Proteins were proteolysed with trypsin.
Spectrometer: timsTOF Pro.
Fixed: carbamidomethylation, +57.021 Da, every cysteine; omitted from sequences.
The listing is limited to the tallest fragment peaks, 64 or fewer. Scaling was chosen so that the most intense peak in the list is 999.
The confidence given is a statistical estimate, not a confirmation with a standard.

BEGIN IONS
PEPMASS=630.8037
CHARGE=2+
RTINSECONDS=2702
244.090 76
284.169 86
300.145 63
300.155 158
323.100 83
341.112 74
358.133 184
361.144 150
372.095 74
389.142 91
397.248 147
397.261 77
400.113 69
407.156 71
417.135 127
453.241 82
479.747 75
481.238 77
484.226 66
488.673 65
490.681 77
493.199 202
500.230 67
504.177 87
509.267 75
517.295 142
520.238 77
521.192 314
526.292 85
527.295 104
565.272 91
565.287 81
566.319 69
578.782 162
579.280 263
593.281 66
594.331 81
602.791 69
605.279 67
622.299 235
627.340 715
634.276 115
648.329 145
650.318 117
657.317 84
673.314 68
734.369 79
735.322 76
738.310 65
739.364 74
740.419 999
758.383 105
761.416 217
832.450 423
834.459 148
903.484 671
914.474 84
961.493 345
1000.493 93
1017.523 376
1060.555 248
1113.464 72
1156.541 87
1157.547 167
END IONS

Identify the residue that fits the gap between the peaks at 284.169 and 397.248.
The spacing of 113.079 matches leucine or isoleucine (L/I), whose residue mass is 113.084.

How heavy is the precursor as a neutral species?
1259.593 Da, from (m/z − 1.00728) × 2.

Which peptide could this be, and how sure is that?
* NENYLTELHK: 0.99

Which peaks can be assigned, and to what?
| m/z | ion |
|---|---|
| 244.090 | b2 |
| 284.169 | y2 |
| 358.133 | b3 |
| 397.248 | y3 |
| 481.238 | int(TELH) |
| 493.199 | a4 |
| 509.267 | y8(2+) |
| 520.238 | int(ENYL) |
| 521.192 | b4 |
| 526.292 | y4 |
| 565.272 | y9-17(2+) |
| 622.299 | parent-17(2+) |
| 627.340 | y5 |
| 634.276 | b5 |
| 735.322 | b6 |
| 740.419 | y6 |
| 903.484 | y7 |
| 1000.493 | y8-17 |
| 1017.523 | y8 |

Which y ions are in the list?
y2, y3, y4, y5, y6, y7 and y8.